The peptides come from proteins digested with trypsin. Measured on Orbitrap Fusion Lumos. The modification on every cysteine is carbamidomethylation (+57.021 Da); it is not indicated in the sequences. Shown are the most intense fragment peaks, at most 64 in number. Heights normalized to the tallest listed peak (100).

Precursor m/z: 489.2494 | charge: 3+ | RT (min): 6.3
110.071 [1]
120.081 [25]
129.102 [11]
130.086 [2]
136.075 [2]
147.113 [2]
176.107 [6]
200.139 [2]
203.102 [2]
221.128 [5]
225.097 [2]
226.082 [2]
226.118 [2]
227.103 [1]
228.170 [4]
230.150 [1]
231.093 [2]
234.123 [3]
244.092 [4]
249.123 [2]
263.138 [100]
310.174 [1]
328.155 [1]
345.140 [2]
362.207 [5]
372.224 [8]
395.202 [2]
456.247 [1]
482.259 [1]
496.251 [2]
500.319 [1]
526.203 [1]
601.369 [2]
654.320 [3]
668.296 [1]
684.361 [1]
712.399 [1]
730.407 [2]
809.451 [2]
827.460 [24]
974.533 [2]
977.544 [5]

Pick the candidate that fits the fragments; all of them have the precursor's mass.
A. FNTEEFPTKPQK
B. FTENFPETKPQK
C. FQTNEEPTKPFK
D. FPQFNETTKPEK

B (FTENFPETKPQK).

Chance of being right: 0.99
Peak labels:
* 147.113 = y1 +K
* 372.224 = y3 +PQ
* 500.319 = y4 +K
* 601.369 = y5 +T
* 730.407 = y6 +E
* 827.460 = y7 +P
* 974.533 = y8 +F
* 249.123 = b2 +FT
* 129.102 = y1-H2O
* 130.086 = y1-NH3
* 712.399 = y6-H2O
* 809.451 = y7-H2O
* 221.128 = a2
* 345.140 = internal TEN
* 456.247 = internal PETK
* 120.081 = Imm-F